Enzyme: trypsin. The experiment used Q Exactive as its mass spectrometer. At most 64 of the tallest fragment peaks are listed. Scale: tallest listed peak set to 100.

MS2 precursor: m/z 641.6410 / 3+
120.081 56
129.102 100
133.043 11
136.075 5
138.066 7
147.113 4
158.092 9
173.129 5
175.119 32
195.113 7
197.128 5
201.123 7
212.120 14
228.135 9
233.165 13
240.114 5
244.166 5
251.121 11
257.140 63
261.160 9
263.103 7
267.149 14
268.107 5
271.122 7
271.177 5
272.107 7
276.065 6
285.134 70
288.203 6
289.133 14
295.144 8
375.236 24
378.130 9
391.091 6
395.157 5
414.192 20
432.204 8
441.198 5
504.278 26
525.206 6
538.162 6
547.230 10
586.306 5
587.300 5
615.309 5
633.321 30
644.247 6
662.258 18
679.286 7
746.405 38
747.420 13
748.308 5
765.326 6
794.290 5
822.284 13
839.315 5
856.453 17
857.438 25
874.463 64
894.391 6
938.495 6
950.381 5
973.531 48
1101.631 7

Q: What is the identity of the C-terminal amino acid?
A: Arginine, symbol R.

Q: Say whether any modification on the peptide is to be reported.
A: Yes, the following: carbamidomethylation on C6.

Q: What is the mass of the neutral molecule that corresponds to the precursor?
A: 1921.901 Da, found by subtracting 1.00728 from the m/z and multiplying the difference by 3.

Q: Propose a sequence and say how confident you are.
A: HFFDDC[Carbamidomethyl]KVQLEESIR (prob. 99%)

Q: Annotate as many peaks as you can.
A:
  175.12 y1+
  288.20 y2+
  375.24 y3+
  504.28 y4+
  633.32 y5+
  746.41 y6+
  874.46 y7+
  973.53 y8+
  1101.63 y9+
  285.13 b2+
  432.20 b3+
  547.23 b4+
  662.26 b5+
  822.28 b6+
  950.38 b7+
  158.09 y1-NH3+
  271.18 y2-NH3+
  615.31 y5-H2O+
  856.45 y7-H2O+
  857.44 y7-NH3+
  414.19 b3-H2O+
  644.25 b5-H2O+
  257.14 a2+
  794.29 a6+
  173.13 SI-CO internal
  201.12 SI internal
  228.14 VQ internal
  263.10 FD internal
  267.15 FF-CO internal
  276.07 DC[Carbamidomethyl] internal
  289.13 C[Carbamidomethyl]K internal
  295.14 FF internal
  378.13 FDD internal
  391.09 DDC[Carbamidomethyl] internal
  538.16 FDDC[Carbamidomethyl] internal
  120.08 imm F
  133.04 imm C(cam)

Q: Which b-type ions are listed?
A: b2, b3, b4, b5, b6 and b7.

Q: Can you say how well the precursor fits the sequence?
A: Calculated m/z 641.6404 implies an error of +1.0 ppm.

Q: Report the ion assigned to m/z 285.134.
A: m/z 285.134 represents b2+, namely the first 2 residues (HF), charge 1+.

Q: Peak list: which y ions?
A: y1, y2, y3, y4, y5, y6, y7, y8 and y9.